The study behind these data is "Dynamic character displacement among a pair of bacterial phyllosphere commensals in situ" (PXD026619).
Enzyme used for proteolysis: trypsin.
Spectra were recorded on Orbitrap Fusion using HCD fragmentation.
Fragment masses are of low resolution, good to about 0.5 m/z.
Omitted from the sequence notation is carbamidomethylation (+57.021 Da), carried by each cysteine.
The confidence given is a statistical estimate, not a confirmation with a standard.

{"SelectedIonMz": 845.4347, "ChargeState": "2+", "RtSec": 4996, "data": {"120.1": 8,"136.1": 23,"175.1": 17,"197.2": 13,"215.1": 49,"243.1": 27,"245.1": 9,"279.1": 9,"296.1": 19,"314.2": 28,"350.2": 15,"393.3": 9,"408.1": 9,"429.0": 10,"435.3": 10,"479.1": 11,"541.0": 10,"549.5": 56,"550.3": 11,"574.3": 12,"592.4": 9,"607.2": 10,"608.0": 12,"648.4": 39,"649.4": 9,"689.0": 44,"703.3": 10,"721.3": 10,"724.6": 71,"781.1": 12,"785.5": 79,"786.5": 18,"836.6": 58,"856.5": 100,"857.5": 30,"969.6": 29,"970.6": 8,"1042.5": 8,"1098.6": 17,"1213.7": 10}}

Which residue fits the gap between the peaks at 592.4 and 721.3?
The gap is 128.9, which matches glutamate (E), residue mass 129.0.

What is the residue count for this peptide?
Residue count: 14.

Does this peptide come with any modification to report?
Nope.

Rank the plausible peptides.
* EIAYDEIAHVNFLR: 0.99

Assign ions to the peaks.
| m/z | ion |
|---|---|
| 175.1 | y1 |
| 435.3 | y3 |
| 549.5 | y4 |
| 648.4 | y5 |
| 785.5 | y6 |
| 856.5 | y7 |
| 429.0 | y7 2+ |
| 969.6 | y8 |
| 1098.6 | y9 |
| 1213.7 | y10 |
| 689.0 | y11 2+ |
| 724.6 | y12 2+ |
| 781.1 | y13 2+ |
| 243.1 | b2 |
| 314.2 | b3 |
| 592.4 | b5 |
| 721.3 | b6 |
| 1042.5 | b9 |
| 541.0 | y9-H2O 2+ |
| 296.1 | b3-H2O |
| 574.3 | b5-H2O |
| 703.3 | b6-H2O |
| 215.1 | a2 |
| 836.6 | parent-H2O 2+ |
| 120.1 | immonium F |
| 136.1 | immonium Y |
| 550.3 | y4 isotope |
| 649.4 | y5 isotope |
| 786.5 | y6 isotope |
| 857.5 | y7 isotope |
| 970.6 | y8 isotope |

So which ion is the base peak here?
Identity of m/z 856.5: y7 - the last 7 residues (AHVNFLR), charge 1+.

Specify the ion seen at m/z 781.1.
m/z 781.1, ion y13 2+, the last 13 residues (IAYDEIAHVNFLR), charge 2+.

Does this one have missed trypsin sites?
No site was missed.

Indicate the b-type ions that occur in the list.
b2, b3, b5, b6 and b9.